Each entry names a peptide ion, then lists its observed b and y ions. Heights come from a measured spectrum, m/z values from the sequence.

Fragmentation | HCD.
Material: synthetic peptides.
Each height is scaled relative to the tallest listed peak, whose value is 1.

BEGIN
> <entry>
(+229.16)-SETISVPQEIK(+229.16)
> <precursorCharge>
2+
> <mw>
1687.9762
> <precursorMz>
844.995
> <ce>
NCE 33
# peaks
- 1142.698 = 0.03 "y8"
- 1029.614 = 0.17 "y7"
- 942.582 = 0.06 "y6"
- 846.477 = 0.40 "b6"
- 843.514 = 1.00 "y5"
- 747.409 = 0.40 "b5"
- 660.377 = 0.18 "b4"
- 547.292 = 0.20 "b3"
- 489.360 = 0.15 "y2"
- 446.245 = 0.09 "b2"
- 376.276 = 0.26 "y1"
- 317.202 = 0.05 "b1"
END

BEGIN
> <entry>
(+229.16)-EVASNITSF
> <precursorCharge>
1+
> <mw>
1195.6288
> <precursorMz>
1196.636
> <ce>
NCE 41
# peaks
- 843.477 = 0.03 "b6"
- 730.393 = 0.35 "b5"
- 616.350 = 0.32 "b4"
- 529.318 = 0.43 "b3"
- 458.281 = 0.56 "b2"
- 359.213 = 1.00 "b1"
- 253.118 = 0.01 "y2"
- 166.086 = 0.02 "y1"
END

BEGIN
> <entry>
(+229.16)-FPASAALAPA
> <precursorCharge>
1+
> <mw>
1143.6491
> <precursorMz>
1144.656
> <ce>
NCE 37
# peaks
- 958.556 = 0.10 "b8"
- 887.519 = 0.34 "b7"
- 774.435 = 0.88 "b6"
- 703.398 = 0.58 "b5"
- 632.361 = 0.40 "b4"
- 545.328 = 0.19 "b3"
- 474.291 = 0.10 "b2"
- 377.239 = 1.00 "b1"
- 258.145 = 0.01 "y3"
- 187.108 = 0.09 "y2"
END

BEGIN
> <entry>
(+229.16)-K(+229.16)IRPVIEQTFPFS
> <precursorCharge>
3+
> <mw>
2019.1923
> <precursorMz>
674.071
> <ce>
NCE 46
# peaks
- 1294.861 = 0.07 "b7"
- 856.613 = 0.03 "b3"
- 762.487 = 0.04 "b9^2+"
- 711.964 = 0.36 "b8^2+"
- 700.512 = 0.10 "b2"
- 647.934 = 1.00 "b7^2+"
- 587.428 = 0.24 "b1"
- 583.413 = 0.21 "b6^2+"
- 526.871 = 0.22 "b5^2+"
- 477.337 = 0.04 "b4^2+"
- 428.810 = 0.19 "b3^2+"
- 350.760 = 0.07 "b2^2+"
- 350.171 = 0.26 "y3"
- 294.218 = 0.07 "b1^2+"
- 253.118 = 0.48 "y2"
- 106.050 = 0.04 "y1"
END

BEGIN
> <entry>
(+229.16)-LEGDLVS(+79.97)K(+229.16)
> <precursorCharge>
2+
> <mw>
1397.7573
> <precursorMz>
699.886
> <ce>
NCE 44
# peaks
- 856.498 = 0.07 "b6"
- 757.429 = 0.21 "b5"
- 644.345 = 1.00 "b4"
- 529.318 = 0.09 "b3"
- 472.297 = 0.25 "b2"
- 376.276 = 0.44 "y1"
- 343.254 = 0.49 "b1"
END

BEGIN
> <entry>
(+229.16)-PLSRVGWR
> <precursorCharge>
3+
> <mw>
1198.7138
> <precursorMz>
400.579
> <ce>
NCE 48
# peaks
- 517.288 = 0.24 "y4"
- 513.308 = 0.02 "b7^2+"
- 440.307 = 0.33 "b2"
- 437.256 = 0.08 "y7^2+"
- 418.220 = 0.38 "y3"
- 380.714 = 0.04 "y6^2+"
- 361.198 = 0.11 "y2"
- 342.224 = 0.10 "b4^2+"
- 327.223 = 0.08 "b1"
- 175.119 = 1.00 "y1"
END

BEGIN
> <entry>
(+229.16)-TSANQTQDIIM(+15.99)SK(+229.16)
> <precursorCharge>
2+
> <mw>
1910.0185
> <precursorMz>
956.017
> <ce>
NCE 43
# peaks
- 1301.690 = 0.04 "b10"
- 1188.606 = 0.15 "b9"
- 1075.522 = 1.00 "b8"
- 960.495 = 0.14 "b7"
- 832.436 = 0.24 "b6"
- 731.389 = 0.57 "b5"
- 723.427 = 0.02 "y4"
- 610.343 = 0.06 "y3"
- 603.330 = 0.84 "b4"
- 489.287 = 0.74 "b3"
- 463.308 = 0.75 "y2"
- 418.250 = 0.94 "b2"
- 376.276 = 0.99 "y1"
- 331.218 = 0.83 "b1"
END

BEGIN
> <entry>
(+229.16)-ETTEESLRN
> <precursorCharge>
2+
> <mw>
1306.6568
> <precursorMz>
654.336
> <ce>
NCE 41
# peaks
- 1019.509 = 0.28 "b7"
- 949.458 = 0.36 "y8"
- 906.425 = 1.00 "b6"
- 819.393 = 0.97 "b5"
- 747.363 = 0.25 "y6"
- 690.351 = 0.68 "b4"
- 618.321 = 0.20 "y5"
- 588.309 = 0.35 "b8^2+"
- 561.308 = 0.27 "b3"
- 489.278 = 0.30 "y4"
- 460.260 = 0.29 "b2"
- 359.213 = 0.49 "b1"
END

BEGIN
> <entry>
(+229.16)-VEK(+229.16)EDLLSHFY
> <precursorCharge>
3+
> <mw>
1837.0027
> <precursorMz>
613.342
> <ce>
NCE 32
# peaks
- 1372.809 = 0.03 "b8"
- 1285.777 = 0.02 "b7"
- 1172.693 = 0.02 "b6"
- 1059.609 = 0.02 "b5"
- 755.438 = 0.16 "b9^2+"
- 686.908 = 1.00 "b8^2+"
- 643.392 = 0.44 "b7^2+"
- 586.850 = 0.27 "b6^2+"
- 553.241 = 0.03 "y4"
- 530.308 = 0.39 "b5^2+"
- 472.794 = 0.02 "b4^2+"
- 466.208 = 0.07 "y3"
- 458.281 = 0.03 "b2"
- 408.273 = 0.04 "b3^2+"
- 329.239 = 0.02 "b1"
- 329.150 = 0.18 "y2"
- 182.081 = 0.05 "y1"
END

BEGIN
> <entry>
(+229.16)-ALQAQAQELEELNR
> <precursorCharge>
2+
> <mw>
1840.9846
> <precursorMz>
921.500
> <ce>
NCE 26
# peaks
- 1667.880 = 0.13 "b13"
- 1553.837 = 0.09 "b12"
- 1541.792 = 0.34 "y13"
- 1440.753 = 0.23 "b11"
- 1428.708 = 0.44 "y12"
- 1311.711 = 0.33 "b10"
- 1300.649 = 0.54 "y11"
- 1229.612 = 0.33 "y10"
- 1182.668 = 0.21 "b9"
- 1101.553 = 0.41 "y9"
- 1069.584 = 0.39 "b8"
- 1030.516 = 0.23 "y8"
- 940.541 = 0.28 "b7"
- 902.458 = 0.21 "y7"
- 812.483 = 0.38 "b6"
- 773.415 = 0.42 "y6"
- 741.446 = 0.59 "b5"
- 660.331 = 0.18 "y5"
- 613.387 = 0.59 "b4"
- 542.350 = 1.00 "b3"
- 531.289 = 0.60 "y4"
- 414.291 = 0.94 "b2"
- 402.246 = 0.45 "y3"
- 301.207 = 0.96 "b1"
- 289.162 = 0.15 "y2"
- 175.119 = 0.47 "y1"
END

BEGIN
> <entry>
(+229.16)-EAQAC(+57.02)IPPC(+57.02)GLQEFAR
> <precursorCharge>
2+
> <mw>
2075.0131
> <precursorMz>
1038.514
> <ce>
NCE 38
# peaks
- 1717.815 = 0.03 "y15"
- 1646.778 = 0.02 "y14"
- 1518.719 = 0.05 "y13"
- 1447.682 = 0.06 "y12"
- 1287.651 = 0.08 "y11"
- 1174.567 = 0.86 "y10"
- 1077.515 = 0.12 "y9"
- 999.513 = 0.01 "b7"
- 980.462 = 0.04 "y8"
- 902.460 = 0.36 "b6"
- 820.431 = 0.09 "y7"
- 789.376 = 1.00 "b5"
- 763.410 = 0.03 "y6"
- 650.326 = 0.04 "y5"
- 629.346 = 0.37 "b4"
- 587.787 = 0.06 "y10^2+"
- 558.308 = 0.53 "b3"
- 539.261 = 0.02 "y9^2+"
- 522.267 = 0.05 "y4"
- 430.250 = 0.35 "b2"
- 393.224 = 0.16 "y3"
- 359.213 = 0.48 "b1"
- 246.156 = 0.04 "y2"
- 175.119 = 0.18 "y1"
END